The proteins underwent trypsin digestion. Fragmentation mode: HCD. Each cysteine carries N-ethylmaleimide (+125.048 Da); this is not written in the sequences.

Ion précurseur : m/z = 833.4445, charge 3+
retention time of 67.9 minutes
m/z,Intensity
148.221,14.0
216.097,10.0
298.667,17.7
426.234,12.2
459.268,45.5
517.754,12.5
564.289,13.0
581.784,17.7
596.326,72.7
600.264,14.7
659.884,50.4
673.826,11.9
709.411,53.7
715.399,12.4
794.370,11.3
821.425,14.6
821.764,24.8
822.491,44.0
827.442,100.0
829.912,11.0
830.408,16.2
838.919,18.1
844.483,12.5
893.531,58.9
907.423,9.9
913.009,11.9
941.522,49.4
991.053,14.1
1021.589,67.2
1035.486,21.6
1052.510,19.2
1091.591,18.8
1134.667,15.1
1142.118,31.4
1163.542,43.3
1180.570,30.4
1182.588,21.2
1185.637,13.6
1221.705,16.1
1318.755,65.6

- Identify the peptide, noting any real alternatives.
  QSTSNVGHLQQPSIQALIHGLNR
Conf.: firm, 99%

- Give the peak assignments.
  827.442 precursor-H2O^3+ | 596.326 y5 | 1021.589 y9 | 1318.755 y12 | 893.531 y8 | 709.411 y6 | 659.884 y12^2+ | 941.522 y17^2+ | 459.268 y4 | 822.491 y7 | 1163.542 b11-NH3 | 1142.118 y21^2+ | 1180.570 b11 | 1035.486 b10-NH3 | 1052.510 b10 | 1091.591 y20^2+ | 838.919 b16^2+ | 581.784 b11-H2O^2+ | 298.667 y5^2+ | 830.408 b16-NH3^2+ | 1221.705 y11 | 1134.667 y10 | 600.264 b6-NH3 | 991.053 y18^2+ | 1185.637 y22^2+ | 517.754 b10-H2O^2+ | 844.483 y15^2+ | 715.399 y13-NH3^2+ | 426.234 internal QPSI | 913.009 y16^2+ | 673.826 b13-H2O^2+ | 829.912 b16-H2O^2+ | 216.097 b2 | 907.423 b9-NH3

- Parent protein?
  RHTO0S29e01200g1_1 (RHTO0S_29e01200g, A0A061BI74, Rhodotorula toruloides), residues 180 to 202 (not unique: other genes encoding it, 2).

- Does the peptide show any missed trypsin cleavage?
  No missed cleavages.

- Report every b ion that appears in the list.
  b2, b10, b11 and b16.

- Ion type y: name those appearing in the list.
  y4, y5, y6, y7, y8, y9, y10, y11, y12, y15, y16, y17, y18, y20, y21 and y22.